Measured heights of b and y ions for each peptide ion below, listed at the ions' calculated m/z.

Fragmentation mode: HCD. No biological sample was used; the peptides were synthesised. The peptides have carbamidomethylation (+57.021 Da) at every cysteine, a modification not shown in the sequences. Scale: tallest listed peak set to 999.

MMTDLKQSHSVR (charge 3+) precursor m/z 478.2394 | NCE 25
175.119 20 y1
249.643 9 y4 2+
263.088 106 b2
274.187 10 y2
293.159 5 y5 2+
357.188 8 y6 2+
361.219 36 y3
364.136 16 b3
421.236 44 y7 2+
424.704 2 b7 2+
477.778 252 y8 2+
479.163 11 b4
498.278 25 y4
535.291 111 y9 2+
536.749 4 b9 2+
585.310 52 y5
585.815 999 y10 2+
592.247 2 b5
651.335 525 y11 2+
713.369 66 y6
841.464 16 y7
935.432 3 b8
954.548 2 y8
1069.575 3 y9
1170.623 2 y10

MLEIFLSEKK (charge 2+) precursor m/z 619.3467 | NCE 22
147.113 170 y1
245.132 684 b2
275.208 422 y2
374.174 665 b3
404.250 56 y3
487.258 231 b4
491.282 216 y4
497.284 490 y8 2+
553.826 350 y9 2+
604.366 314 y5
634.327 135 b5
747.411 113 b6
751.435 731 y6
834.443 23 b7
864.519 485 y7
963.486 134 b8
993.562 999 y8
1091.581 47 b9
1106.646 150 y9

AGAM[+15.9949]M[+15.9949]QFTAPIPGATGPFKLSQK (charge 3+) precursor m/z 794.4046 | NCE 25
147.113 26 y1
200.103 25 b3
275.171 14 y2
347.138 81 b4
362.203 27 y3
424.255 16 y7 2+
452.766 36 y8 2+
475.287 21 y4
494.174 43 b5
503.290 26 y9 2+
538.809 24 y10 2+
603.382 9 y5
615.846 999 y12 2+
622.232 42 b6
672.388 10 y13 2+
720.914 216 y14 2+
756.433 119 y15 2+
769.301 64 b7
806.956 188 y16 2+
847.504 41 y7
870.348 43 b8
880.491 155 y17 2+
904.525 71 y8
941.386 201 b9
944.520 61 y18 2+
1005.573 52 y9
1010.505 28 b20 2+
1018.038 89 y19 2+
1076.610 15 y10
1133.631 30 y11
1151.522 158 b11
1230.684 290 y12
1440.821 21 y14

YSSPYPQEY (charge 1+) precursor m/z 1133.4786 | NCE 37
182.081 760 y1
251.103 66 b2
311.124 56 y2
338.135 336 b3
435.187 119 b4
439.182 209 y3
536.235 999 y4
598.251 34 b5
699.298 84 y5
796.351 10 y6